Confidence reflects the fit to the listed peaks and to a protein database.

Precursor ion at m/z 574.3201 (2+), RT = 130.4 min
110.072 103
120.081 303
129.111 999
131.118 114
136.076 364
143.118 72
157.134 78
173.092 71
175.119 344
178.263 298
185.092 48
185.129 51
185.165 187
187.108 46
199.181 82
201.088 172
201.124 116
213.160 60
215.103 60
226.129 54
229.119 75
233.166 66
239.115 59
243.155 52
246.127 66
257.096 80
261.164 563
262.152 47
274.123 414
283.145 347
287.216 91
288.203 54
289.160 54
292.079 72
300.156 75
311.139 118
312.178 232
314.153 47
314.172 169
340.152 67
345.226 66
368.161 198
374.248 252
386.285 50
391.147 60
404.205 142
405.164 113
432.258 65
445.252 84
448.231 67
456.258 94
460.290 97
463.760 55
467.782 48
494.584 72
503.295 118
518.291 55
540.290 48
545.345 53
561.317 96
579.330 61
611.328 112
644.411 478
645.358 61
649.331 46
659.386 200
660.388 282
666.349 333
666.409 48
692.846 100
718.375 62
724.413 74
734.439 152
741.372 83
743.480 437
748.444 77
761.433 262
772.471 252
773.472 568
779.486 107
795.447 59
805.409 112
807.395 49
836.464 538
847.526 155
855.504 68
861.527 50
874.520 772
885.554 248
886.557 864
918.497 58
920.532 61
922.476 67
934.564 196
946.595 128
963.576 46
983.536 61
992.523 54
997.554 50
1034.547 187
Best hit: IC[Carbamidomethyl]MVALTLAR
Probability: 99%
Monoisotopic mass: 1146.6253 Da
Mass error: +0.3 ppm
Bond coverage: 6 of 9
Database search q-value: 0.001
From protein: Ribonucleoside-diphosphate reductase (nrdE, Q2K3W5)
Precursor neutral mass: 1146.626 Da
Order not shown by the fragments: A5-L6, T7-A9
Peak identities: y1 = 175.119, y4 = 460.290, y6 = 644.411, y7 = 743.480, y8 = 874.520, y9 = 1034.547, b2 = 274.123, b3 = 405.164, a2 = 246.127

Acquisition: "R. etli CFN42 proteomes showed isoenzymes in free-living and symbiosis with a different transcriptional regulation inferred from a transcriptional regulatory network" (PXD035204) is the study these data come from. The material is from Rhizobium etli CFN 42. The sample: strain: CFN42; material: free-living cells; setting: free-living culture; time: 6 h growth; medium: minimal medium with ammonium chloride and succinate. Protease used: trypsin. MS2 spectra: HCD, acquired on LTQ.